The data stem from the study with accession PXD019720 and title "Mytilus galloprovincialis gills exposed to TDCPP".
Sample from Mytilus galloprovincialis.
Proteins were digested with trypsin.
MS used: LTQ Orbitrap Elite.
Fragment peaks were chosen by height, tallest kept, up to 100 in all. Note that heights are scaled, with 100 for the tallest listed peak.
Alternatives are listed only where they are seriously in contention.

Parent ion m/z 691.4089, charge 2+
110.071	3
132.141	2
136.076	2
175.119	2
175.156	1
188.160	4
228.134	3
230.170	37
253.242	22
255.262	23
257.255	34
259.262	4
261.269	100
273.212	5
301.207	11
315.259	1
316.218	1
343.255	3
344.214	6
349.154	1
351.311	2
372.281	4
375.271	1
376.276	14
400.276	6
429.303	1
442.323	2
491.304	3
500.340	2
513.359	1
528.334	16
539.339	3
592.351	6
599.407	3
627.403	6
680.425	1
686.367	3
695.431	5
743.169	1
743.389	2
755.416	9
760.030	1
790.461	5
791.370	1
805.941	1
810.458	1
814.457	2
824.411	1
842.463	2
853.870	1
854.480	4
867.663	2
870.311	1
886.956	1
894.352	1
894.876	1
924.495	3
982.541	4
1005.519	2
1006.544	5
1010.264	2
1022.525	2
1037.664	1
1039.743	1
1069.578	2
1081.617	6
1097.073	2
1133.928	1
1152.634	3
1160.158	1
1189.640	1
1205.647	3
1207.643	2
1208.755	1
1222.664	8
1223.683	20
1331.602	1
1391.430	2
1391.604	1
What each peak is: y1+ +K[TMT6plex] = 376.276, y2+ +D = 491.304, y3+ +T = 592.351, y4+ +Y = 755.416, y5+ +V = 854.480, y6+ +Q = 982.541, y7+ +V = 1081.617, b1+ +[TMT6plex]-A = 301.207, b2+ +V = 400.276, b3+ +Q = 528.334, b4+ +V = 627.403, b5+ +Y = 790.461, b7+ +TD = 1006.544, a1+ = 273.212, a2+ = 372.281, a3+ = 500.340, a4+ = 599.407, immonium Y = 136.076, intact tag = 230.170
Putative IDs:
* [TMT6plex]-AVQVYTDK[TMT6plex] 99%
Mods: a TMT 6/10/11-plex tag on the N-terminus and a TMT 6/10/11-plex tag on K8; Precursor mass error: +1.0 ppm; Intensity explained: 33%; Cleavages seen: 7 of 7; Protein: MACPF domain-containing protein (MGAL_10B041098, A0A8B6H884); Protein's organism: Mytilus galloprovincialis; Precursor neutral mass: 1380.803 Da; Order not shown by the fragments: none
Probable co-eluting peptide: [TMT6plex]-NLNDGVYK[TMT6plex], 2+, precursor 690.90. Ions: y2+ = 539.339, b4+ = 686.367, y4+ = 695.431, b5+ = 743.389, y5+ = 810.458, b6+ = 842.463, y6+ = 924.495, b7+ = 1005.519